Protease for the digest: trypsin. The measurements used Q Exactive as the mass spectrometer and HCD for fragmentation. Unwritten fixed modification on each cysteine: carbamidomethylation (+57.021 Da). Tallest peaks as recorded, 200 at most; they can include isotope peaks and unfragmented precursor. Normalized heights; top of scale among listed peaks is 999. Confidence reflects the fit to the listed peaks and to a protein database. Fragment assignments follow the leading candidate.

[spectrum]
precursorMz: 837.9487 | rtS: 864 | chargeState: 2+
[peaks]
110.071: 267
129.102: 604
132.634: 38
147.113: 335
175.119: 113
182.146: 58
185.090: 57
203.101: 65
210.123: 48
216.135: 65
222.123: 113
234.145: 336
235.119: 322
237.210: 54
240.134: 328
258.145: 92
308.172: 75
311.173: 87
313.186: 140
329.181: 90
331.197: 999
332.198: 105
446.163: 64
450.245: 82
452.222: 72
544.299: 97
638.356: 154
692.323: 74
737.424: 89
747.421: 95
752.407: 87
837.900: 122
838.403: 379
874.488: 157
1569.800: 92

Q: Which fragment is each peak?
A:
| m/z | ion |
|---|---|
| 331.20 | y3+ |
| 129.10 | y1-H2O+ |
| 234.15 | y2+ |
| 147.11 | y1+ |
| 240.13 | b2-H2O+ |
| 235.12 | int HP |
| 110.07 | H immonium |
| 874.49 | y8+ |
| 638.36 | y6+ |
| 313.19 | y3-H2O+ |
| 332.20 | y3+ isotope |
| 258.15 | b2+ |
| 329.18 | b3+ |
| 737.42 | y7+ |
| 311.17 | b3-H2O+ |
| 450.25 | y4-H2O+ |
| 308.17 | int GIH |
| 216.14 | y2-H2O+ |
| 203.10 | int TT |
| 185.09 | int PS |

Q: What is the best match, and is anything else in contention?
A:
1) EKANGTTVHVGIHPSK	99%

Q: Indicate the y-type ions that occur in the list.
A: y1, y2, y3, y6, y7 and y8.

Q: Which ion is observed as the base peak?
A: The signal at m/z 331.197 corresponds to y3+, namely the last 3 residues (PSK), charge 1+.

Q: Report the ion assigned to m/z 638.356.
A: m/z 638.356 is labelled y6+, which refers to the last 6 residues (GIHPSK), charge 1+.

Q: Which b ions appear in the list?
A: b2 and b3.